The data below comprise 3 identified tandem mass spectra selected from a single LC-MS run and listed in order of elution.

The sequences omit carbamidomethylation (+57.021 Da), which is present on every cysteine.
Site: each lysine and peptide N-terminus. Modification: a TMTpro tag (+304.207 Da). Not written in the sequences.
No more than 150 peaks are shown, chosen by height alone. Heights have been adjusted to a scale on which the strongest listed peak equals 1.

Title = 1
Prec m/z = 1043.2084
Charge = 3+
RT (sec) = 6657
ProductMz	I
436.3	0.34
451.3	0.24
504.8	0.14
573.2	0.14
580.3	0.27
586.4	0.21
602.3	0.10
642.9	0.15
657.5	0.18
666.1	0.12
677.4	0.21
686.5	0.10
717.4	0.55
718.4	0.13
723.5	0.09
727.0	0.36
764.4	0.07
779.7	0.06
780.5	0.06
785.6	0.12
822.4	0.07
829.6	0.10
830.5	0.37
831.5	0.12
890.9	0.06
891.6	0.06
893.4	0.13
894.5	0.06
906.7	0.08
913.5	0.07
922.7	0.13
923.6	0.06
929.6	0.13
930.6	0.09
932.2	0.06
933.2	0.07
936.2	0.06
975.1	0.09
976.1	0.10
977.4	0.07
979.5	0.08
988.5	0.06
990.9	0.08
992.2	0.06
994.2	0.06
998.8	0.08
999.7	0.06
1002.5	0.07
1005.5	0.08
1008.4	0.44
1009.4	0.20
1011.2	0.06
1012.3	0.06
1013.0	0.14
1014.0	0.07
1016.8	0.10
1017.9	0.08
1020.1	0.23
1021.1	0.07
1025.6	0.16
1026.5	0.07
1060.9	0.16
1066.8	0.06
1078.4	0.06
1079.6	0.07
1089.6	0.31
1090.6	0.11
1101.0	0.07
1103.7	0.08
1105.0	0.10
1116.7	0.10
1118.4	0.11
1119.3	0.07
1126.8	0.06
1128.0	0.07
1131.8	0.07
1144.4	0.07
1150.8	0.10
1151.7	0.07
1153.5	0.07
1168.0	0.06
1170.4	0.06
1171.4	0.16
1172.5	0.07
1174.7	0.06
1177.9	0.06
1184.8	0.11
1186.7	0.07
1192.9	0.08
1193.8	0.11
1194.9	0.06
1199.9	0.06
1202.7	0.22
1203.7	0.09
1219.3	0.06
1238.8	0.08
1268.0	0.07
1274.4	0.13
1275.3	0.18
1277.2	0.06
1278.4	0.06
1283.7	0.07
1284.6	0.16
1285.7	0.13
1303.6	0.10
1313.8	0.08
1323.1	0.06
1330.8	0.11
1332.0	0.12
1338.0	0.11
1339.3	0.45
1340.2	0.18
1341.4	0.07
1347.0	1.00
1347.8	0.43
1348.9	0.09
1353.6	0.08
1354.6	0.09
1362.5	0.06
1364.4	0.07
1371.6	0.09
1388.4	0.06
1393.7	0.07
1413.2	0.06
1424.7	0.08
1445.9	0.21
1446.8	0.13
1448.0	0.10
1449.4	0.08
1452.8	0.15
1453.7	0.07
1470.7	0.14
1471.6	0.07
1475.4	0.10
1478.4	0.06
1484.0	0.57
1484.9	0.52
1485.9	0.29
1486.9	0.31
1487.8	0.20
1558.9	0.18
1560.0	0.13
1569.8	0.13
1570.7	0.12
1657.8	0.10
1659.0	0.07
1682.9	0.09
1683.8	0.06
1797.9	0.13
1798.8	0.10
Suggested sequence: MPCAEDYLSVVLN[Deamidated]QLCVLHEK [95%]
PTMs: deamidation on N13
Formula: C125[13C]14H225N29[15N]4O41S3
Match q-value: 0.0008
Stretches of unproven order: P2-A4, Y7-L8
Ion assignments:
ion	m/z
y20 2+	1347.0
y3	717.4
b20 2+	1339.3
b6	1008.4
y4	830.5
b10-H2O 2+	727.0
b1	436.3
y6	1089.6
y2	580.3
y1	451.3
b15 2+	1020.1
y7	1202.7
y12 3+ or b7 2+	586.4
y9	1445.9
b6 isotope	1009.4
y10	1558.9
b8	1284.6
y15 2+	1060.9
b10	1470.7
b11	1569.8
b13	1797.9
y13 2+	922.7
y9 isotope	1446.8
b8 isotope	1285.7
y5	929.6
y10 isotope	1560.0
b5	893.4
y3 isotope	718.4
b11 isotope	1570.7
b11 2+	785.6
y8 2+	666.1
y4 isotope	831.5
y16 2+	1118.4
y6 isotope	1090.6
y8	1330.8
b13 isotope	1798.8
y11 2+	829.6
y11	1657.8
y7 isotope	1203.7
y5 isotope	930.6
b9	1371.6
b12	1682.9
y9 2+	723.5
y8-NH3	1313.8
b9-H2O	1353.6
y11 isotope	1659.0
b4	764.4
b10 isotope	1471.6
b7-H2O	1153.5
b5 isotope	894.5
b12 isotope	1683.8

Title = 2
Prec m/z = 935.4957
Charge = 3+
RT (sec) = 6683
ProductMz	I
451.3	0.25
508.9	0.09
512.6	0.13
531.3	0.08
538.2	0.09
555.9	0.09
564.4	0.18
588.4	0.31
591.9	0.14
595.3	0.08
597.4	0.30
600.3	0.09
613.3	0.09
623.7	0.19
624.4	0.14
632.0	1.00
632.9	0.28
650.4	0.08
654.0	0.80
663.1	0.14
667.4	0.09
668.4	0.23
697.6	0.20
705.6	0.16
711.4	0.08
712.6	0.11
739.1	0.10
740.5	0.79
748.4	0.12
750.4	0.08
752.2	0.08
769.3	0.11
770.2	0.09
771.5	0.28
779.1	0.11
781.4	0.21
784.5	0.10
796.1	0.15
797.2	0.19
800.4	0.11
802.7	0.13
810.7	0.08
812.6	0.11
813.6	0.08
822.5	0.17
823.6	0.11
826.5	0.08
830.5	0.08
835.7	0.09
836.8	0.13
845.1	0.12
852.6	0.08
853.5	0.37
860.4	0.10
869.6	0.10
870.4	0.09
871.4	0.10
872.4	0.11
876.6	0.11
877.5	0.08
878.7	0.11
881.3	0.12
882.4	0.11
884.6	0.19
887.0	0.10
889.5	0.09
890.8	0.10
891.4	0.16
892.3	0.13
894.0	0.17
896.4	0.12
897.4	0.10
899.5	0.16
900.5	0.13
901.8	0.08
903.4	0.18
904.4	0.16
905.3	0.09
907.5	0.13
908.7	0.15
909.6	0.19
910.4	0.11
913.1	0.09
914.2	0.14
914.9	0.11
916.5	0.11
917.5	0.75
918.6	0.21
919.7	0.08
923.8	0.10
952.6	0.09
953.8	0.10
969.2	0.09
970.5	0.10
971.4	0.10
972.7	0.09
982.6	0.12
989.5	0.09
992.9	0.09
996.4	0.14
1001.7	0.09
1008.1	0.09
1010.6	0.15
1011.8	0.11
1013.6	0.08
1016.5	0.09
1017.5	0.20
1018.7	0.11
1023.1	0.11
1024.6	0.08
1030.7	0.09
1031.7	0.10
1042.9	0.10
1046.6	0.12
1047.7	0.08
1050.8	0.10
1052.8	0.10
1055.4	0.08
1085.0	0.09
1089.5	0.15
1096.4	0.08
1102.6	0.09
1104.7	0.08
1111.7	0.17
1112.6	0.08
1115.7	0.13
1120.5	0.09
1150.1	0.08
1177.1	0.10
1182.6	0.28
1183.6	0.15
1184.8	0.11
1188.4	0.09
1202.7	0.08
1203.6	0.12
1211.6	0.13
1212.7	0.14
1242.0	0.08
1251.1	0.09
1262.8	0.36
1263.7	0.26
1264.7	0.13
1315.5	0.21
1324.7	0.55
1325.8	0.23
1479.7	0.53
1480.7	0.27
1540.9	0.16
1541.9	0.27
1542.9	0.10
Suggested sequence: TYVLQNSTLPSIWDM[Oxidation]GLELFR selected as M+1 [99%]
PTMs: oxidation on M15
Formula: C122[13C]7H200N28[15N]2O37S
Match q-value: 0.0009
Stretches of unproven order: T1-V3, N6-T8, S11-I12, D14-L17, E18-R21
Ion assignments:
ion	m/z
y12 2+	740.5
b9	1324.7
y12	1479.7
y9	1182.6
y12 isotope	1480.7
b3	668.4
b9 isotope	1325.8
b4	781.4
b5	909.6
y4	564.4
y9 isotope	1183.6
y8	996.4
b8	1211.6
b5 isotope	910.4
b10 2+	711.4
b3-H2O	650.4

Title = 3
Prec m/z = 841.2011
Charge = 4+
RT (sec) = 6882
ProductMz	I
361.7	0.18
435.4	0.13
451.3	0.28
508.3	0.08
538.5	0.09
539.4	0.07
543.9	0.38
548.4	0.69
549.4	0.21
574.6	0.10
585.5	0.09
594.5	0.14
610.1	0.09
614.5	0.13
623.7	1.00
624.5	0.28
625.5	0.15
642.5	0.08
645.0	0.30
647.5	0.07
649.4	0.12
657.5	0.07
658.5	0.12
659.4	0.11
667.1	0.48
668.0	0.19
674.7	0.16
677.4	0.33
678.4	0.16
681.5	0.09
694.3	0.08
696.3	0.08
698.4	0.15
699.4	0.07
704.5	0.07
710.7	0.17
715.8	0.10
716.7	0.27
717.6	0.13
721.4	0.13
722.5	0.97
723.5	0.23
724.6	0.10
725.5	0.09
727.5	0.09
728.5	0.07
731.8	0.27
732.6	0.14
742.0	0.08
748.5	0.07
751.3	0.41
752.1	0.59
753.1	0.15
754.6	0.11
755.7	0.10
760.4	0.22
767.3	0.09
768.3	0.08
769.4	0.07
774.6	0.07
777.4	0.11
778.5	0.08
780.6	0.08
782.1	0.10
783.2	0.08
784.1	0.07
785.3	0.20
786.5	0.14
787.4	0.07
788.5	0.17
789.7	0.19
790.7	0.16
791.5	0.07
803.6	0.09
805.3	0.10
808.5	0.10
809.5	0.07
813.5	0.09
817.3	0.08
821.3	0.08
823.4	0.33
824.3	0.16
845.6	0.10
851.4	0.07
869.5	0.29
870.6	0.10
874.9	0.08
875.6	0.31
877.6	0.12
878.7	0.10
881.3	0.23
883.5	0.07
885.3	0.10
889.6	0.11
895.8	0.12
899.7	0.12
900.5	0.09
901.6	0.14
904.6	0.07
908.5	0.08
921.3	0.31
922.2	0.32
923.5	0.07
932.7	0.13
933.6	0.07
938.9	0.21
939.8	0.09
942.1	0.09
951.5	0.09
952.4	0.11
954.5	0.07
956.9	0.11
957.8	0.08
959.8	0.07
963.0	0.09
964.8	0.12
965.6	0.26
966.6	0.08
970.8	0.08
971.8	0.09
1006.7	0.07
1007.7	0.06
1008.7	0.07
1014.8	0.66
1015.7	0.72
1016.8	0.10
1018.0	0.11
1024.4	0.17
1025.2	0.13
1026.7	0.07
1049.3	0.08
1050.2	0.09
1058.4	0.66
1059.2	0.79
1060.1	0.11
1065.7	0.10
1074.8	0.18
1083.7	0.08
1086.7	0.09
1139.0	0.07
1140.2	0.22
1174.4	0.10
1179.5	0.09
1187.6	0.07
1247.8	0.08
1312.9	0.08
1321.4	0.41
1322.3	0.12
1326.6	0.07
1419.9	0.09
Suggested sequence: MVQTIQAAAETAYDMVSPGTLSIEPK selected as M+2 [90%]
PTMs: only the fixed ones
Formula: C135[13C]14H245N31[15N]4O47S2
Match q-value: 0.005
Stretches of unproven order: M1-A12, Y13-D14, M15-V16, P18-I23
Ion assignments:
ion	m/z
y9 2+	623.7
y2	548.4
b16 2+	1014.8
b17 2+	1058.4
y10 2+	667.1
y3	677.4
y14 2+	921.3
y1	451.3
y2 isotope	549.4
y3 isotope	678.4
y5 or b5	877.6
b14 2+	899.7

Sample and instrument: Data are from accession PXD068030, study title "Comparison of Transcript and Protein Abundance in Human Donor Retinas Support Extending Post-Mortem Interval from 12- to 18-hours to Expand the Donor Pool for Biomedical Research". organism=Homo sapiens. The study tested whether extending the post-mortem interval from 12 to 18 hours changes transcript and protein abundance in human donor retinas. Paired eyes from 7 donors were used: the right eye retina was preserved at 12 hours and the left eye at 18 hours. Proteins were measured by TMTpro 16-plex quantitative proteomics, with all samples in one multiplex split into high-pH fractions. Experimental condition: material: retina (macular punch inferior to fovea); mixed in multiplex: post-mortem interval 12 h and 18 h, 7 donors; fraction: high pH fraction 33% acetonitrile. Protein digestion was performed with trypsin. Fragment spectra were generated by CID and measured on Orbitrap Eclipse. Fragment masses are of low resolution, good to about 0.5 m/z.